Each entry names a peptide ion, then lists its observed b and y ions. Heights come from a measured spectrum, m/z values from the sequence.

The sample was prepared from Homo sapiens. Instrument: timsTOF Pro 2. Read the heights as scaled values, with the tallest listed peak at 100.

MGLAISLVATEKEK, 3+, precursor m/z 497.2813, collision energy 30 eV
(1004.562 78.3%) (y9)
(917.530 19.8%) (y8)
(804.446 70.8%) (y7)
(705.378 100.0%) (y6)
(634.341 41.5%) (y5)
(559.327 39.6%) (y10^2)
(533.293 22.6%) (y4)
(502.785 22.6%) (y9^2)
(486.274 20.8%) (b5)
(404.250 43.4%) (y3)
(373.190 30.2%) (b4)
(353.193 41.5%) (y6^2)
(302.153 44.3%) (b3)

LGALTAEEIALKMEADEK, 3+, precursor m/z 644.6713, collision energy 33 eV
(1577.773 31.9%) (y14)
(1405.688 27.8%) (y12)
(1034.519 13.9%) (y9)
(963.482 100.0%) (y8)
(909.961 15.3%) (y17^2)
(881.451 69.4%) (y16^2)
(850.398 70.8%) (y7)
(735.897 15.3%) (b14^2)
(722.303 56.9%) (y6)
(703.348 61.1%) (y12^2)
(671.376 58.3%) (b13^2)
(591.262 55.6%) (y5)
(574.305 15.3%) (y10^2)
(517.763 69.4%) (y9^2)
(462.219 70.8%) (y4)
(456.282 30.6%) (b5)
(391.182 34.7%) (y3)
(276.155 88.9%) (y2)
(242.150 45.8%) (b3)

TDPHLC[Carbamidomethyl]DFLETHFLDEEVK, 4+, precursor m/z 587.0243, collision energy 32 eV
(1117.552 23.8%) (y9)
(1016.505 44.0%) (y8)
(947.948 60.7%) (y15^2)
(879.446 45.2%) (y7)
(732.377 50.0%) (y6)
(680.343 59.5%) (y11^2)
(619.293 64.3%) (y5)
(564.278 28.6%) (b5)
(559.280 33.3%) (y9^2)
(508.756 28.6%) (y8^2)
(504.266 100.0%) (y4)

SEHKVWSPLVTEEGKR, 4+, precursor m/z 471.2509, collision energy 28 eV
(1115.605 8.6%) (y10)
(1028.573 22.7%) (y9)
(931.521 31.2%) (y8)
(854.439 17.2%) (b15^2)
(854.416 9.4%) (b7)
(818.437 55.5%) (y7)
(767.383 41.4%) (b6)
(719.368 93.0%) (y6)
(651.346 16.4%) (y11^2)
(618.321 59.4%) (y5)
(582.314 33.6%) (b10^2)
(581.304 16.4%) (b5)
(558.306 100.0%) (y10^2)
(532.780 19.5%) (b9^2)
(514.790 11.7%) (y9^2)
(489.278 69.5%) (y4)
(482.236 38.3%) (b4)
(476.238 8.6%) (b8^2)
(466.264 40.6%) (y8^2)
(427.711 48.4%) (b7^2)
(409.722 24.2%) (y7^2)
(360.235 81.2%) (y3)
(360.188 31.2%) (y6^2)
(354.141 48.4%) (b3)
(303.214 7.8%) (y2)

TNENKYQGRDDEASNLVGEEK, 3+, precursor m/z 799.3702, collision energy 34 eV
(1091.523 100.0%) (b9)
(905.416 70.8%) (y16^2)
(661.292 30.5%) (b11^2)
(561.288 57.3%) (y5)
(459.183 28.1%) (b4)
(345.140 34.2%) (b3)

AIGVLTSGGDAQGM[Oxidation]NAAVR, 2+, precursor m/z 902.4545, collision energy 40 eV
(1629.790 21.0%) (b18)
(1463.691 21.0%) (y15)
(1350.607 25.0%) (y14)
(1274.604 9.7%) (b14)
(1249.559 8.1%) (y13)
(1162.527 51.6%) (y12)
(1105.505 56.4%) (y11)
(1070.548 8.9%) (b12)
(1048.484 24.2%) (y10)
(942.489 10.5%) (b11)
(933.457 25.8%) (y9)
(871.452 30.6%) (b10)
(862.420 8.1%) (y8)
(756.425 35.5%) (b9)
(734.361 34.7%) (y7)
(699.404 58.1%) (b8)
(677.340 31.4%) (y6)
(642.382 16.9%) (b7)
(555.350 51.6%) (b6)
(530.305 16.1%) (y5)
(454.302 69.3%) (b5)
(416.262 12.1%) (y4)
(345.224 28.2%) (y3)
(341.218 100.0%) (b4)
(274.187 54.8%) (y2)

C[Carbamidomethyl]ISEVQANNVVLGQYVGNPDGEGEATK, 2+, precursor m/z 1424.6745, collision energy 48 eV
(1384.689 100.0%) (b13)
(1214.583 20.4%) (b11)
(1017.448 20.4%) (y10)
(903.405 46.3%) (y9)
(902.404 40.7%) (b8)
(691.326 92.6%) (y7)
(634.304 77.8%) (y6)

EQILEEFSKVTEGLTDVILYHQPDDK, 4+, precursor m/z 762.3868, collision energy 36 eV
(1443.711 26.6%) (y12)
(1433.716 29.8%) (b12)
(1342.664 26.6%) (y11)
(1227.637 38.3%) (y10)
(1217.610 12.8%) (y21^2)
(1203.626 42.6%) (b10)
(1153.089 13.8%) (y20^2)
(1128.568 63.8%) (y9)
(1036.039 12.8%) (y18^2)
(1015.484 52.1%) (y8)
(976.462 61.7%) (b8)
(971.991 77.6%) (y17^2)
(922.457 74.5%) (y16^2)
(902.400 11.7%) (y7)
(889.430 11.7%) (b7)
(871.933 26.6%) (y15^2)
(852.938 78.7%) (b15^2)
(807.412 23.4%) (y14^2)
(802.414 12.8%) (b14^2)
(778.901 27.7%) (y13^2)
(745.872 21.3%) (b13^2)
(742.362 48.9%) (b6)
(739.337 69.1%) (y6)
(722.359 61.7%) (y12^2)
(671.836 73.4%) (y11^2)
(652.840 63.8%) (b11^2)
(614.322 100.0%) (y10^2)
(602.316 11.7%) (b10^2)
(602.278 11.7%) (y5)
(564.788 45.8%) (y9^2)
(508.246 76.6%) (y8^2)
(484.277 26.6%) (b4)
(474.219 47.9%) (y4)
(451.704 52.1%) (y7^2)
(377.167 35.1%) (y3)
(371.193 53.2%) (b3)
(262.140 25.5%) (y2)
(258.108 41.5%) (b2)

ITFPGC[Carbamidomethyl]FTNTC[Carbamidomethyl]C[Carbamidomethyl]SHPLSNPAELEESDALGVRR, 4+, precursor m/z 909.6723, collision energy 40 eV
(1407.151 38.7%) (y25^2)
(1356.627 12.5%) (y24^2)
(1299.605 72.5%) (y23^2)
(1244.659 80.0%) (y11)
(1169.066 37.5%) (y21^2)
(1038.471 46.2%) (b9)
(977.005 87.5%) (y18^2)
(823.381 16.2%) (b7)
(771.400 30.0%) (y14^2)
(676.312 61.2%) (b6)
(671.431 30.0%) (y6)
(622.833 43.8%) (y11^2)
(566.291 41.3%) (y10^2)
(516.282 68.8%) (b5)
(501.770 68.8%) (y9^2)
(487.310 12.5%) (y4)
(459.260 62.5%) (b4)
(336.219 100.0%) (y6^2)

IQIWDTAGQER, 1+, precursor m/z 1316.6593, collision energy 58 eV
(1142.548 53.5%) (b10)
(1075.517 10.9%) (y9)
(962.433 100.0%) (y8)
(661.326 38.6%) (y6)
(656.340 56.4%) (b5)
(560.279 20.8%) (y5)

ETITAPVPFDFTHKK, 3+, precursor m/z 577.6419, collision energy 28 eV
(1286.689 22.0%) (y11)
(1215.652 49.4%) (y10)
(1019.531 68.1%) (y8)
(922.478 11.0%) (y7)
(775.410 11.0%) (y6)
(694.372 43.9%) (y12^2)
(660.383 56.1%) (y5)
(643.848 12.1%) (y11^2)
(608.330 100.0%) (y10^2)
(559.803 46.1%) (y9^2)
(513.314 94.5%) (y4)
(510.269 96.7%) (y8^2)
(344.182 38.5%) (b3)

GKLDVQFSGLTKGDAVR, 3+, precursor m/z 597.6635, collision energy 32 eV
(1377.749 17.7%) (y13)
(1278.680 38.3%) (y12)
(1150.621 31.9%) (y11)
(1146.615 14.9%) (b11)
(1003.553 95.0%) (y10)
(916.521 70.9%) (y9)
(859.500 33.3%) (y8)
(803.433 31.2%) (y15^2)
(788.430 9.9%) (b7)
(759.402 35.4%) (b15^2)
(746.891 66.0%) (y14^2)
(746.416 9.9%) (y7)
(689.378 31.9%) (y13^2)
(645.368 38.3%) (y6)
(641.362 31.9%) (b6)
(639.844 91.5%) (y12^2)
(575.814 85.1%) (y11^2)
(573.811 54.6%) (b11^2)
(517.273 100.0%) (y5)
(513.303 34.0%) (b5)
(502.280 83.7%) (y10^2)
(460.251 8.5%) (y4)
(458.764 46.1%) (y9^2)
(430.253 36.2%) (y8^2)
(414.235 34.0%) (b4)
(373.711 36.2%) (y7^2)
(345.224 55.3%) (y3)
(323.188 41.8%) (y6^2)
(299.208 22.0%) (b3)
(274.187 16.3%) (y2)

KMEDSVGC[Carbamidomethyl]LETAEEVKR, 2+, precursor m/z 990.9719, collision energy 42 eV
(1477.732 84.5%) (y13)
(1450.619 20.7%) (b13)
(1390.699 48.3%) (y12)
(1291.631 48.3%) (y11)
(1234.610 46.6%) (y10)
(1149.491 19.0%) (b10)
(1074.579 75.9%) (y9)
(1020.449 17.2%) (b9)
(961.495 19.0%) (y8)
(907.365 43.1%) (b8)
(832.452 100.0%) (y7)
(690.313 70.7%) (b6)
(660.367 98.3%) (y5)
(591.244 93.1%) (b5)
(531.325 39.6%) (y4)
(504.212 100.0%) (b4)
(402.282 93.1%) (y3)
(389.185 58.6%) (b3)

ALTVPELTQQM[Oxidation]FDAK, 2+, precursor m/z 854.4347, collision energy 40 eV
(1323.625 100.0%) (y11)
(1226.572 19.3%) (y10)
(1097.530 9.4%) (y9)
(984.445 35.4%) (y8)
(883.398 16.9%) (y7)
(755.339 20.1%) (y6)
(627.281 16.9%) (y5)
(611.340 18.5%) (b6)
(480.245 17.3%) (y4)
(385.245 3.9%) (b4)
(286.176 29.5%) (b3)
(185.128 4.7%) (b2)